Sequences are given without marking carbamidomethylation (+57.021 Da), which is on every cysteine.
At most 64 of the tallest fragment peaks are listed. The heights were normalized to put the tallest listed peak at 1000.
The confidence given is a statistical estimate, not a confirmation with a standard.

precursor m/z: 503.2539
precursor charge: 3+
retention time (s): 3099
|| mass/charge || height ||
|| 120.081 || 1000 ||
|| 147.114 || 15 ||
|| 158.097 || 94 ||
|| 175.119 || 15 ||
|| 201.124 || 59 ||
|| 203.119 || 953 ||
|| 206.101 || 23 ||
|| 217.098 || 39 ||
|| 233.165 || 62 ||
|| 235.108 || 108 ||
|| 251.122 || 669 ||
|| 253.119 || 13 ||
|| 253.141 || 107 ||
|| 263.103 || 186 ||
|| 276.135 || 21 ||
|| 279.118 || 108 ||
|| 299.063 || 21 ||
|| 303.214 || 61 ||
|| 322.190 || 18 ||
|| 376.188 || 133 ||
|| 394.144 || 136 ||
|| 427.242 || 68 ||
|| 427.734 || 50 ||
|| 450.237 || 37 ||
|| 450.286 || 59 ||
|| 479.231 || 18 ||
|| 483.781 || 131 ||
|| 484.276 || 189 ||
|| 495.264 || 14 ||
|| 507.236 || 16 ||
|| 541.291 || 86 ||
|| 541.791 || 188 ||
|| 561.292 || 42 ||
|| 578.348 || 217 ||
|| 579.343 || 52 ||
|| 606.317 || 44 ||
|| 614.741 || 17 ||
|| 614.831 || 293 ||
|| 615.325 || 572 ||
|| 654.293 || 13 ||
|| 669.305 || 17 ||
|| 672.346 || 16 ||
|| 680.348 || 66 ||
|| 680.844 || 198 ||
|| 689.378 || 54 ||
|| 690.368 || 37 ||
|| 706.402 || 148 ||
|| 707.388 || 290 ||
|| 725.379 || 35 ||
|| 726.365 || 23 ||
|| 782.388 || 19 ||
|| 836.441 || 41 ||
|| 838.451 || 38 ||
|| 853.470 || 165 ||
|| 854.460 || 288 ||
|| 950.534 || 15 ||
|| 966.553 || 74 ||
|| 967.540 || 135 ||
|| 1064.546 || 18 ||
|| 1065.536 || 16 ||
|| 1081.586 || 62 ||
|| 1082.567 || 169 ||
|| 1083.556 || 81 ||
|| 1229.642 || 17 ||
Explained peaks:
147.114 y1
303.214 y2
450.286 y3
578.348 y4
707.388 y5
854.460 y6
427.734 y6²⁺
967.540 y7
484.276 y7²⁺
1082.567 y8
541.791 y8²⁺
1229.642 y9
615.325 y9²⁺
680.844 y10²⁺
279.118 b2
654.293 b5
690.368 y5-NH3
1064.546 y8-H2O
1065.536 y8-NH3
606.317 y9-H2O²⁺
251.122 a2
235.108 internal FD-CO
263.103 internal FD
276.135 internal QF
376.188 internal FDL
394.144 internal MFD
120.081 F immonium
Sequence: FMFDLFQ[Deamidated]QFRK
P(correct): 98%
Theoretical neutral mass: 1506.7330 Da
Bond coverage: 10 of 10

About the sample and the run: Species of origin: Homo sapiens. Digested with trypsin. MS2 fragmentation method: HCD.